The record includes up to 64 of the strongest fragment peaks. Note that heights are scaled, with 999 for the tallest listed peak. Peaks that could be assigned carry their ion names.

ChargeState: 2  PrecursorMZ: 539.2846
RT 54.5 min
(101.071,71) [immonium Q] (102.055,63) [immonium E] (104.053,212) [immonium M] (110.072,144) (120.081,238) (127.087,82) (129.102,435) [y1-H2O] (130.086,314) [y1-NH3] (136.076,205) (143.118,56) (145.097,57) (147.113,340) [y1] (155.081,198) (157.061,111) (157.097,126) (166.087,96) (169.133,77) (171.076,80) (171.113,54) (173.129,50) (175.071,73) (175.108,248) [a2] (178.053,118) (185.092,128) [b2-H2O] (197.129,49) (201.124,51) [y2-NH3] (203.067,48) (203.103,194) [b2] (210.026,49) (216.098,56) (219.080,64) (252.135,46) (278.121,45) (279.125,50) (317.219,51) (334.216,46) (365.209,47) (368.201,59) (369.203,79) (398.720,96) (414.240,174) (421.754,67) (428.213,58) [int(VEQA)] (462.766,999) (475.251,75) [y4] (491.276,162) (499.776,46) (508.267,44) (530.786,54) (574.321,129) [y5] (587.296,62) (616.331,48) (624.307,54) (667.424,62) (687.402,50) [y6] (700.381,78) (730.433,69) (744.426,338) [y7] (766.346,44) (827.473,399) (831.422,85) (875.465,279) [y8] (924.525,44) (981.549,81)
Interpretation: TTMGLVEQAK
Reliability: 99%
Molecular formula: C45H80N12O16S | Monoisotopic mass: 1076.5536 Da | Error: +1.0 ppm | Explained intensity: 37% | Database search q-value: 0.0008 | Termini: one end was not made by the enzyme | Residues the ladder does not order: E7-A9

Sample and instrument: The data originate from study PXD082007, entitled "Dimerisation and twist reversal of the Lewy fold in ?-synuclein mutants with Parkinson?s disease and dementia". Species sampled: Homo sapiens. Conditions of this sample: material: brain; extract: sarkosyl-insoluble fraction; method: label-free LC-MS/MS, Q Exactive Plus. Proteins were cut into peptides with trypsin. Ions fragmented via HCD.